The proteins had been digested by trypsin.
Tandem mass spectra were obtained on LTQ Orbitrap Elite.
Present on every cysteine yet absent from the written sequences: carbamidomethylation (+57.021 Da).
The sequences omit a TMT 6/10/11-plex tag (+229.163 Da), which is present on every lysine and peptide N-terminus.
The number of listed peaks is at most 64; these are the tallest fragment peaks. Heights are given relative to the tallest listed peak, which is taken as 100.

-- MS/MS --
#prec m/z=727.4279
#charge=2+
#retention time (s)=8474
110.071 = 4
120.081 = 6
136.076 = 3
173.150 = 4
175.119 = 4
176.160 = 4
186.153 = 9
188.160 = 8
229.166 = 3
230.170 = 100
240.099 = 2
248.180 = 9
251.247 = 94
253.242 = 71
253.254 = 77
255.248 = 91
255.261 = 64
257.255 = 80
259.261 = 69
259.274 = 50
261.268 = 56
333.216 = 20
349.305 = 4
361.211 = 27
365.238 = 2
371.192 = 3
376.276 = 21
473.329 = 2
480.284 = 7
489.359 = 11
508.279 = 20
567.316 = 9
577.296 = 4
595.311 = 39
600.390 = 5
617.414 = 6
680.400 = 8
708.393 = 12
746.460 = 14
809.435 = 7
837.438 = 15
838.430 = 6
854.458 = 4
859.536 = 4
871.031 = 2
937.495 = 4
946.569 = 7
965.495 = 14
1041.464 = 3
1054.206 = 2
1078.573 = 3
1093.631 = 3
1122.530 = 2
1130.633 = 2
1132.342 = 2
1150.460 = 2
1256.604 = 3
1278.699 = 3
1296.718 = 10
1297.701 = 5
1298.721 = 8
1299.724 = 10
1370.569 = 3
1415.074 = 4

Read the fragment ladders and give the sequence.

A precursor at m/z 727.4279 with charge 2+ means a neutral mass of 1452.841 Da.

y ladder, starting at 19.018 for water plus a proton, read from the C-terminus:
y1 376.276: +357.258 = K(+229.16)
y2 489.359: +113.083 = L/I
y3 617.414: +128.055 = Q
y4 746.460: +129.046 = E
y5 859.536: +113.076 = L/I
y6 946.569: +87.033 = S
Going from the last y ion to the whole peptide (MH+): 507.28 = a gap that fits F + M, after taking off the terminal +229.16 (order open)

The b ions, taken from the N-terminus, build up from a proton (1.007):
b1 361.211: +360.204 = M with the terminal +229.16
b2 508.279: +147.068 = F
b3 595.311: +87.032 = S
b4 708.393: +113.082 = L/I
b5 837.438: +129.045 = E
b6 965.495: +128.057 = Q
b7 1078.573: +113.078 = L/I
Final b -> MH+ less water: 357.26 = K(+229.16)

The peptide in the match is MFSIEQLK, at 1452.842 Da by calculation. The steps do not tell L from I, so the letters chosen there are not shown by the ladders.

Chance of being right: 99%
Interpreted peaks: y1 = 376.276, y2 = 489.359, y3 = 617.414, y4 = 746.460, y5 = 859.536, y6 = 946.569, b1 = 361.211, b2 = 508.279, b3 = 595.311, b4 = 708.393, b5 = 837.438, b6 = 965.495, b7 = 1078.573, y3-NH3 = 600.390, b3-H2O = 577.296, a1 = 333.216, a2 = 480.284, a3 = 567.316, a4 = 680.400, a6 = 937.495, int IEQ = 371.192, imm. F = 120.081, whole tag = 230.170